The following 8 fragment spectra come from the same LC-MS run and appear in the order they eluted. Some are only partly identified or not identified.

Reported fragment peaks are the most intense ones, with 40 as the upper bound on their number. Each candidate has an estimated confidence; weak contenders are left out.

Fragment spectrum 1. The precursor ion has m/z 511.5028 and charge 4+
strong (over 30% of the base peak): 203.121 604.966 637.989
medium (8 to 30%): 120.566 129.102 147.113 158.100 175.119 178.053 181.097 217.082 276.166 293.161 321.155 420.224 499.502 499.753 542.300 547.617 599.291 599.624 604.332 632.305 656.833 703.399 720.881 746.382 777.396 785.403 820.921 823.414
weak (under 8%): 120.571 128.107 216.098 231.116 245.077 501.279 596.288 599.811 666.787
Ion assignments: 604.966 (y15 3+) | 637.989 (y16 3+) | 203.121 (a2) | 656.833 (y11 2+) | 542.300 (y9 2+) | 720.881 (y12 2+) | 785.403 (y13 2+) | 175.119 (y1) | 820.921 (y14 2+) | 547.617 (y14 3+) | 599.811 (y10 2+) | 231.116 (b2)
Call: MVD(cam)AEKNDANIREEPVR
ID confidence: more likely than not, 65%
Runners-up: (cam)-MVDAEKNDANIREEPVR (less likely, 10%)
Neutral mass: 2041.982 Da

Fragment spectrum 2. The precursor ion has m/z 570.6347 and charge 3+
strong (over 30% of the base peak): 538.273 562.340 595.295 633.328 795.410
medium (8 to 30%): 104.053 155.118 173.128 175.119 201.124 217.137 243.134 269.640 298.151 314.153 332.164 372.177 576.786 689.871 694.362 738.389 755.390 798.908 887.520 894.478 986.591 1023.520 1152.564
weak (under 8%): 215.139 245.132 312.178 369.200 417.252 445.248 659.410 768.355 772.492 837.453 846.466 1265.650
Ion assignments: 595.295 (y4) | 795.410 (y6) | 633.328 (y10 2+) | 798.908 (y13 2+) | 173.128 (a2) | 755.390 (y12 2+) | 201.124 (b2) | 689.871 (y11 2+) | 314.153 (b3-H2O) | 1152.564 (y9) | 1023.520 (y8) | 217.137 (int MI-CO) | 894.478 (y7) | 694.362 (y5) | 298.151 (y4 2+) | 576.786 (y9 2+) | 332.164 (b3) | 175.119 (y1) | 104.053 (M immonium) | 243.134 (int IE) | 372.177 (int IEE) | 445.248 (b4) | 1265.650 (y10) | 245.132 (int MI) | 417.252 (a4) | 369.200 (y2) | 215.139 (int IE-CO)
Call: LSMIIEEVTVPEH(cam)R
ID confidence: about even, 50%
Runners-up: LSMIIEEVTVPE(cam)HR (less likely, 25%)
Neutral mass: 1708.882 Da

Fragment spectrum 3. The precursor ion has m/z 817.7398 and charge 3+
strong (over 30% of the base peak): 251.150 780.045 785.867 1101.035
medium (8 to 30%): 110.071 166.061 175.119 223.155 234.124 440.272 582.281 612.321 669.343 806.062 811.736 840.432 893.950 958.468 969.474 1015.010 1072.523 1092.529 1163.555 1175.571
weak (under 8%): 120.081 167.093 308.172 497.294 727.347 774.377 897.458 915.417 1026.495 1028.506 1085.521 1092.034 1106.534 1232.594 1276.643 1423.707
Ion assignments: 1101.035 (y18 2+) | 780.045 (y19 3+) | 251.150 (b2) | 110.071 (H immonium) | 1163.555 (y9) | 612.321 (y5) | 440.272 (y3) | 969.474 (y8) | 175.119 (y1) | 223.155 (a2) | 840.432 (y7) | 1072.523 (y17 2+) | 811.736 (parent-H2O 3+) | 582.281 (y9 2+) | 1015.010 (y16 2+) | 1092.529 (y18-NH3 2+) | 893.950 (y14 2+) | 1175.571 (b10) | 958.468 (y15 2+) | 120.081 (F immonium) | 308.172 (b3) | 1423.707 (y11) | 1276.643 (y10) | 915.417 (b8) | 1028.506 (b9) | 1092.034 (y18-H2O 2+) | 727.347 (y6)
Call: IHGDLESYIFLH(cam)ELDGDKHR
ID confidence: about even, 60%
Runners-up: IHGDLESYIFLHE(cam)LDGDKHR (less likely, 15%)
Neutral mass: 2450.198 Da

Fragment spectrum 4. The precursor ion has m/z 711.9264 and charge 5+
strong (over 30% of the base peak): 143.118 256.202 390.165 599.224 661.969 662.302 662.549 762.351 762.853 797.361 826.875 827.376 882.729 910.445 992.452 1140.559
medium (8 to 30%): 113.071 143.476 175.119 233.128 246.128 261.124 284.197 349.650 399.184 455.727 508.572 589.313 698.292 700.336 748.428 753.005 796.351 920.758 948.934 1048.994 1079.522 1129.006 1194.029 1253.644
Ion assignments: 910.445 (b8) | 662.302 (y16 3+ iso1) | 992.452 (y16 2+) | 762.853 (y12 2+ iso1) | 762.351 (y12 2+) | 797.361 (b7) | 882.729 (y21 3+) | 661.969 (y16 3+) | 827.376 (y13 2+ iso1) | 390.165 (int PYE) | 826.875 (y13 2+) | 599.224 (b5) | 698.292 (b6) | 948.934 (y15 2+) | 233.128 (int PY-CO) | 399.184 (b7 2+) | 455.727 (b8 2+) | 1048.994 (y17 2+) | 349.650 (b6 2+) | 753.005 (y18 3+) | 261.124 (int PY) | 508.572 (y12 3+) | 1129.006 (y18 2+) | 175.119 (y1)
Call: MTDGH(cam)VVLPYEC(cam)ISMIEPHREAYEEHEAR
ID confidence: less likely, 20%
Runners-up: MTD(cam)GHVVLPYEC(cam)ISMIEPHREAYEEHEAR (less likely, 10%)
Neutral mass: 3554.596 Da

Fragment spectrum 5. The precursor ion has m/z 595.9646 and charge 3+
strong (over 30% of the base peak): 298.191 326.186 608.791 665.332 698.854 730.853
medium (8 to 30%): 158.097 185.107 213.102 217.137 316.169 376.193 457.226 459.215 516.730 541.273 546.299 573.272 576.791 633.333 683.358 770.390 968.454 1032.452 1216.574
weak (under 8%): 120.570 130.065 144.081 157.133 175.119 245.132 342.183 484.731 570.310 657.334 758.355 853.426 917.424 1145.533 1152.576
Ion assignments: 730.853 (y13 2+) | 298.191 (a2) | 326.186 (b2) | 608.791 (y11 2+) | 665.332 (y12 2+) | 698.854 (y13-CH4SO 2+) | 546.299 (y5) | 576.791 (y11-CH4SO 2+) | 573.272 (y10 2+) | 457.226 (b3) | 770.390 (y7) | 217.137 (int MI-CO) | 683.358 (y6) | 1032.452 (y9) | 516.730 (y9 2+) | 968.454 (y9-CH4SO) | 633.333 (y12-CH4SO 2+) | 316.169 (int MIA) | 541.273 (y10-CH4SO 2+) | 1216.574 (y11) | 376.193 (y3) | 459.215 (y8 2+) | 853.426 (y8-CH4SO) | 245.132 (int MI) | 917.424 (y8) | 1152.576 (y11-CH4SO) | 1145.533 (y10) | 342.183 (y6 2+) | 570.310 (b4) | 484.731 (y9-CH4SO 2+) | 175.119 (y1)
Call: (+26)-LWMIALDM(ox)SHGINSR
ID confidence: more likely than not, 75%
Neutral mass: 1784.872 Da

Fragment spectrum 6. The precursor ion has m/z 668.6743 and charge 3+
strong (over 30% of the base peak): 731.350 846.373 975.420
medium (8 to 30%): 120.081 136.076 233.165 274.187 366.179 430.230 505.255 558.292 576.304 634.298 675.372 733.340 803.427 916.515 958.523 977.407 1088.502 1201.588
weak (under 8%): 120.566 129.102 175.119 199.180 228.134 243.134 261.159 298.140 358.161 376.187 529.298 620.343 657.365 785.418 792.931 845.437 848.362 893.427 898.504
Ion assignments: 731.350 (y6) | 975.420 (y8) | 846.373 (y7) | 803.427 (b7) | 120.081 (F immonium) | 366.179 (y6 2+) | 916.515 (b8) | 1088.502 (y9) | 233.165 (a2) | 576.304 (b5) | 634.298 (y5) | 558.292 (b5-H2O) | 675.372 (b6) | 1201.588 (y10) | 898.504 (b8-H2O) | 228.134 (int VQ) | 175.119 (y1) | 261.159 (b2) | 243.134 (int LE) | 358.161 (int LED) | 785.418 (b7-H2O) | 657.365 (b6-H2O) | 376.187 (b3)
Call: FLDTVVQLLEDPE(me)NMAR
ID confidence: more likely than not, 65%
Runners-up: FLDTVVQLLEDPENMAR(me) (less likely, 10%)
Neutral mass: 2003.001 Da

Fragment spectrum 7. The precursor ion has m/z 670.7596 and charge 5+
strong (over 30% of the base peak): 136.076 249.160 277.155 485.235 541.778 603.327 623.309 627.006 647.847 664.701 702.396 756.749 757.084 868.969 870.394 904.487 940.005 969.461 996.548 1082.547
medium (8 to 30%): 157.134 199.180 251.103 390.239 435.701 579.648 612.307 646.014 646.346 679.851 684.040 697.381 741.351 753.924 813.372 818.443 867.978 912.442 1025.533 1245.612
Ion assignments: 969.461 (b8) | 627.006 (y17 3+) | 870.394 (b7) | 136.076 (Y immonium) | 1082.547 (b9) | 940.005 (y17 2+) | 664.701 (y18 3+) | 249.160 (int IY-CO) | 757.084 (y20 3+ iso1) | 904.487 (y16 2+) | 603.327 (y16 3+) | 277.155 (int IY) | 996.548 (y18 2+) | 541.778 (b9 2+) | 868.969 (y15 2+) | 623.309 (b10 2+) | 756.749 (y20 3+) | 485.235 (b8 2+) | 702.396 (y19 3+) | 647.847 (y11 2+) | 1245.612 (b10) | 579.648 (y15 3+) | 697.381 (y12 2+) | 818.443 (y14 2+) | 753.924 (y13 2+) | 435.701 (b7 2+) | 390.239 (int IYL) | 741.351 (b6) | 679.851 (b11 2+) | 612.307 (b5)
Call: D(cam)RPSVEEVIYLLAATELVHVDSDKNKVPR
ID confidence: about even, 50%
Runners-up: DRPSVE(cam)EVIYLLAATELVHVDSDKNKVPR (less likely, 5%)
Neutral mass: 3348.762 Da

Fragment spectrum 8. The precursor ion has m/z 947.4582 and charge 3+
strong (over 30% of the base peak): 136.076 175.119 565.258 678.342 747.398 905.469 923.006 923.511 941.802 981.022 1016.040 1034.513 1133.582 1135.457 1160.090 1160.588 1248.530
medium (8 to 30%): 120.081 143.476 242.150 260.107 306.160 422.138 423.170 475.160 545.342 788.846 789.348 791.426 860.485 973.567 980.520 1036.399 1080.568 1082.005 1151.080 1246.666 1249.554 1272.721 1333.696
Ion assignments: 1133.582 (y9) | 1034.513 (y8) | 678.342 (y5) | 905.469 (y7) | 565.258 (y4) | 136.076 (Y immonium) | 175.119 (y1) | 1333.696 (y11) | 242.150 (int LQ) | 120.081 (F immonium) | 789.348 (b13-H2O 2+ iso1) | 791.426 (y6) | 788.846 (b13-H2O 2+) | 1246.666 (y10) | 306.160 (y2) | 1082.005 (b18 2+) | 260.107 (int QM) | 1036.399 (b8)
Call: ADYEDH(cam)TFVLQMSIVENIIC(cam)VMR
ID confidence: less likely, 15%
Runners-up: ADYED(cam)HTFVLQMSIVENIIC(cam)VMR (less likely, 5%); AD(cam)YEDHTFVLQMSIVENIIC(cam)VMR (less likely, 5%); ADYE(cam)DHTFVLQMSIVENIIC(cam)VMR (less likely, 5%)
Neutral mass: 2839.353 Da

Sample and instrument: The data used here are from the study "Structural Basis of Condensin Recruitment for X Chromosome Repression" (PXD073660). organism=Caenorhabditis elegans. Sample conditions: treatment: BS3 cross-linking; dose: 0.5 mM BS3; extract: in-gel trypsin digest of cross-linked bands. Proteolysis was carried out with trypsin. Which instrument? Orbitrap Ascend.